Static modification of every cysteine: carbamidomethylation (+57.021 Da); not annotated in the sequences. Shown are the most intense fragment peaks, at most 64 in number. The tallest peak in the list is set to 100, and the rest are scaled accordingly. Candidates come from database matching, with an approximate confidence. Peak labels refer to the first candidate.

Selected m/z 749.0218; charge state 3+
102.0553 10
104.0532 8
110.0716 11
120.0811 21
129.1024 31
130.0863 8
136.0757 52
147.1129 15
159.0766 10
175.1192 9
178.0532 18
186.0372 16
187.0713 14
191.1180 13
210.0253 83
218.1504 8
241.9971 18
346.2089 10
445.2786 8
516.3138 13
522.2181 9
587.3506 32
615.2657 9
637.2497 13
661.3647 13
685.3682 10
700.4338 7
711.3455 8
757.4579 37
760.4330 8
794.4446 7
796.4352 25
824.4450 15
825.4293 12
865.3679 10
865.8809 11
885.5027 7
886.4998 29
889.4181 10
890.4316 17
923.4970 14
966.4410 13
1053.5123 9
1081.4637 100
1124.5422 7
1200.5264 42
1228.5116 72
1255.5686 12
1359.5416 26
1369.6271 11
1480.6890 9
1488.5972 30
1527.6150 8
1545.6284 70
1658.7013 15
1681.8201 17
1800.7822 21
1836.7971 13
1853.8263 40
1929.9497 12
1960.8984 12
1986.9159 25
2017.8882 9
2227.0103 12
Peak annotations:
mz,ion
147.1129,y1 +K
218.1504,y2 +A
346.2089,y3 +Q
445.2786,y4 +V
516.3138,y5 +A
587.3506,y6 +A
700.4338,y7 +I
757.4579,y8 +G
886.4998,y9 +E
1929.9497,y17
187.0713,b2 +DA
966.4410,b8
1081.4637,b9 +D
1228.5116,b10 +F
1488.5972,b12 +ME
1545.6284,b13 +G
1658.7013,b14 +I
865.3679,b15^2+ +A
1800.7822,b16 +A
129.1024,y1-H2O
130.0863,y1-NH3
1527.6150,b13-H2O
159.0766,a2
1200.5264,a10
102.0553,imm(E)
104.0532,imm(M)
110.0716,imm(H)
120.0811,imm(F)
Candidate peptides:
1. DAEDLRHEDFMEGIAAVQAK (99%)
PTMs: none | Theoretical neutral mass: 2244.0481 Da | Precursor error: -2.0 ppm | Intensity explained: 53% | Cleavages seen: 14 of 19 | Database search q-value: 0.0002 | Protein match: 26S protease regulatory subunit 6a, putative (ACA1_341090, L8GQP5) | Position in protein: 408-427 | Species: Acanthamoeba castellanii | Precursor neutral mass: 2244.044 Da | Order not fixed by the main ion series: D1-A2, D4-E8

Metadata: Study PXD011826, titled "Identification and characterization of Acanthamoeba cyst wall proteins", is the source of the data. organism=Acanthamoeba castellanii str. Neff. Recorded for this sample: strain: Neff; material: purified mature cyst walls. enzyme=trypsin.